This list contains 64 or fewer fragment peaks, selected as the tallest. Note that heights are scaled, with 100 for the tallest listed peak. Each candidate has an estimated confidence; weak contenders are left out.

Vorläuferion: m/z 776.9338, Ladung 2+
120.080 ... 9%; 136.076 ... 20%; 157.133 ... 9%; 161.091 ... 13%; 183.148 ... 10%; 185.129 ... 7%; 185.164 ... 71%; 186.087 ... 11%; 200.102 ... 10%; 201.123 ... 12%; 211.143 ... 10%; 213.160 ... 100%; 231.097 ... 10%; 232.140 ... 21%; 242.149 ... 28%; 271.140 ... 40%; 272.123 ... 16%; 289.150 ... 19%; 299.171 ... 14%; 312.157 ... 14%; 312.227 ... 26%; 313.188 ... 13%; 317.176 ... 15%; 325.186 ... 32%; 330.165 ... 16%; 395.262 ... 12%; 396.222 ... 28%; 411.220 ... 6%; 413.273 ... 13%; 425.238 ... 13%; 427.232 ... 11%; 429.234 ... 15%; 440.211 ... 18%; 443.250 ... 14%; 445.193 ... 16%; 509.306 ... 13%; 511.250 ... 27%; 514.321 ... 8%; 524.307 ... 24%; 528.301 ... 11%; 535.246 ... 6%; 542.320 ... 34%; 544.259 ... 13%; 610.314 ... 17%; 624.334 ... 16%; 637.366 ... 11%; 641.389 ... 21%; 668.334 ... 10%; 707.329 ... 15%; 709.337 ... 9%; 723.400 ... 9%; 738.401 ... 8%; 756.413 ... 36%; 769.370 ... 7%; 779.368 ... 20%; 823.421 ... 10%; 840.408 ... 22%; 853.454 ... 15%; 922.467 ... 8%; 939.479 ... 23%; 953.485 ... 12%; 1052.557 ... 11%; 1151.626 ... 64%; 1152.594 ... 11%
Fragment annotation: {"y2": 161.091, "y3": 289.150, "b2": 213.160, "b3": 312.227, "b4": 413.273, "b5": 542.320, "b6": 641.389, "b7": 756.413, "b8": 853.454, "b11": 1151.626, "y3-H2O": 271.140, "y3-NH3": 272.123, "b4-H2O": 395.262, "b5-H2O": 524.307, "b7-H2O": 738.401, "a2": 185.164, "a5": 514.321, "internal AL-CO": 157.133, "internal PI-CO": 183.148, "internal AL": 185.129, "internal NA": 186.087, "internal QA": 200.102, "internal VT": 201.123, "internal PI": 211.143, "internal TE": 231.097, "internal LQ": 242.149, "internal INA": 299.171, "internal VDP": 312.157, "internal ALQ": 313.188, "internal PIN": 325.186, "internal VTE": 330.165, "internal PINA": 396.222, "internal VDPI": 425.238, "internal NALQ": 427.232, "internal VTEV": 429.234, "internal DPIN": 440.211, "internal IVTE": 443.250, "internal TEVD": 445.193, "internal PINAL": 509.306, "internal PINALQ": 637.366}
Peptide: VIVTEVDPINALQAA, 0.99
Modified residues: none
Molecular formula: C69H117N17O23
Calculated mass: 1551.8508 Da
Precursor neutral mass: 1551.853 Da
Peptide ends: one end was not made by the enzyme
Order not fixed by the main ion series: V1-I2, I9-A11

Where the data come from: Sample origin: Sordaria macrospora. Sample conditions: strain: R19027 (wild type); genotype: wild type; genome: PRJNA391581; material: mycelium; time: 7 days; medium: BMM liquid medium; method: trypsin digestion, pH 8. The proteins underwent trypsin digestion.